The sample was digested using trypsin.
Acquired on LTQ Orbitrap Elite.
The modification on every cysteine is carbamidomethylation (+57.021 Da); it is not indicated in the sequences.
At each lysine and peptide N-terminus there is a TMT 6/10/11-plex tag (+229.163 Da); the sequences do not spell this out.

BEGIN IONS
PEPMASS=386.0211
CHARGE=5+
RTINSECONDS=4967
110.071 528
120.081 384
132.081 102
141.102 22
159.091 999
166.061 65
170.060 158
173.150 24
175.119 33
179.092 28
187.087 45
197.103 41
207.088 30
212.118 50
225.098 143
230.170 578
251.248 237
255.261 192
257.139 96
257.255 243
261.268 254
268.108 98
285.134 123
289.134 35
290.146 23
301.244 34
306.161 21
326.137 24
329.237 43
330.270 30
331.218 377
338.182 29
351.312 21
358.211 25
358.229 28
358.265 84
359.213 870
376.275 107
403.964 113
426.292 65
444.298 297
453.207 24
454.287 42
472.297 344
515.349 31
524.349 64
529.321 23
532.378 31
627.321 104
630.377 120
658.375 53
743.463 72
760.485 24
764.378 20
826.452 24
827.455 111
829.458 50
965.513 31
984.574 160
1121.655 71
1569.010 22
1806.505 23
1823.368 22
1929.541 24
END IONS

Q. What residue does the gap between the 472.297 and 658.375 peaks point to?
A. Gap: 186.078 | Match: tryptophan (W) | Residue mass: 186.079

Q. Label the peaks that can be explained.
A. 376.275 (y1+ +K), 532.378 (y2+ +R), 760.485 (y4+ +ID), 984.574 (y6+ +SH), 359.213 (b1+ +E), 472.297 (b2+ +L), 658.375 (b3+ +W), 358.265 (y1-H2O+), 515.349 (y2-NH3+), 743.463 (y4-NH3+), 454.287 (b2-H2O+), 331.218 (a1+), 444.298 (a2+), 630.377 (a3+), 197.103 (internal HS-CO), 207.088 (internal HS-H2O), 225.098 (internal HS), 257.139 (internal FH-CO), 285.134 (internal FH), 338.182 (internal SHI), 453.207 (internal SHID), 110.071 (Imm-H), 120.081 (Imm-F), 159.091 (Imm-W), 230.170 (intact tag)

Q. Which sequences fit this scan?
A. ELWFHSHIDRK [near certain]

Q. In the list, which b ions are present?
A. b1, b2 and b3.